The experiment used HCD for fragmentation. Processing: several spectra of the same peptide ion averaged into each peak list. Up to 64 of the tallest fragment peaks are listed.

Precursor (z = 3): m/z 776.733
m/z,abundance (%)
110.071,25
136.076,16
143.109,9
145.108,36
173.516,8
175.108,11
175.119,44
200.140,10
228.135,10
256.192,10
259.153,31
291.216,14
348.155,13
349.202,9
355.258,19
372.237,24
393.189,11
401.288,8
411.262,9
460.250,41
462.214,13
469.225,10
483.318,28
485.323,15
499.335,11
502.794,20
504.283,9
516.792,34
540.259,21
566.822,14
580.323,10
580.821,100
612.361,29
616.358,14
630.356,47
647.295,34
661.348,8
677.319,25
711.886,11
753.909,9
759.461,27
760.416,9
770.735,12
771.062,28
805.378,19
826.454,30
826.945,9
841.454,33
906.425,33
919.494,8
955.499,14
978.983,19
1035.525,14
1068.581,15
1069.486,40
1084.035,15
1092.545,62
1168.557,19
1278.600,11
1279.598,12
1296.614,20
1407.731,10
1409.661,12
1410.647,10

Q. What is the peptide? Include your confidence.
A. {"(+144.10)-NIC(+57.02)DK(+144.10)IQVYTQHAYMR": 0.99}

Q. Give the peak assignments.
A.
580.821: b7(2+)
630.356: b8(2+)
175.119: y1
460.250: b5(2+)
1069.486: y8
145.108: cleaved tag
516.792: b6(2+)
647.295: b4
841.454: y12(2+)
906.425: y7
259.153: b1
771.062: prec-17(3+)
110.071: immonium H
677.319: y5
372.237: b2
540.259: y4
1296.614: y10
978.983: y14(2+)
805.378: y6
1168.557: y9
136.076: immonium Y
1035.525: y15(2+)
770.735: prec-18(3+)
1279.598: y10-17
711.886: b9(2+)
1278.600: y10-18
228.135: int. QV
469.225: y3
200.140: int. QV-28
504.283: int. IQVY
661.348: int. IC(+57.02)DK(+144.10)
919.494: b5